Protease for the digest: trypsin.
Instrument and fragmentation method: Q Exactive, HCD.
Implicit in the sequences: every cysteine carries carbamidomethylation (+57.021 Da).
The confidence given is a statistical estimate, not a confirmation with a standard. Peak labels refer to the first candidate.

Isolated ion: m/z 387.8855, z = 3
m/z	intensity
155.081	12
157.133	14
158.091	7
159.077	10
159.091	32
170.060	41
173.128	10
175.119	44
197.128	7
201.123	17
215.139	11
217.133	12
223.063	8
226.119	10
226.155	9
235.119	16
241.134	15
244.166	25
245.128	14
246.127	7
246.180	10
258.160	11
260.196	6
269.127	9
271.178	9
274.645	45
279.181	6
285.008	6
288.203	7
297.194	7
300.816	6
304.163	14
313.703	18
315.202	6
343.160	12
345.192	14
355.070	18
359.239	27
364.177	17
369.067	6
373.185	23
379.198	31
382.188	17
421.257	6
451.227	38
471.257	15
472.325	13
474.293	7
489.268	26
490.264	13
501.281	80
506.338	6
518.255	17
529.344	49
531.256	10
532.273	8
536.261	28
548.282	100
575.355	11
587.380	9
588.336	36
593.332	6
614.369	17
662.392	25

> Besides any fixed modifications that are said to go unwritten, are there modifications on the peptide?
No, none to report.

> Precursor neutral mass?
By the relation M = (m/z − 1.00728) × 3, M is 1160.635 Da.

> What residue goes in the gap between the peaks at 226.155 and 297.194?
A difference of 71.039 is observed; it matches alanine (A), residue mass 71.037.

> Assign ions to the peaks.
y1 = 175.119; y2 = 304.163; y3 = 451.227; y3++ = 226.119; y4 = 548.282; y4++ = 274.645; b2 = 226.155; b3 = 297.194; b5 = 501.281; b6 = 614.369; y1-NH3 = 158.091; y4-NH3 = 531.256; b3-H2O = 279.181; internal PAGF = 373.185

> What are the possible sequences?
KPAGFIPFER
Match confidence: 0.99

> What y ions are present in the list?
y1, y2, y3 and y4.

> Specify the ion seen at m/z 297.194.
The ion observed at m/z 297.194 is b3. It represents the first 3 residues (KPA), charge 1+.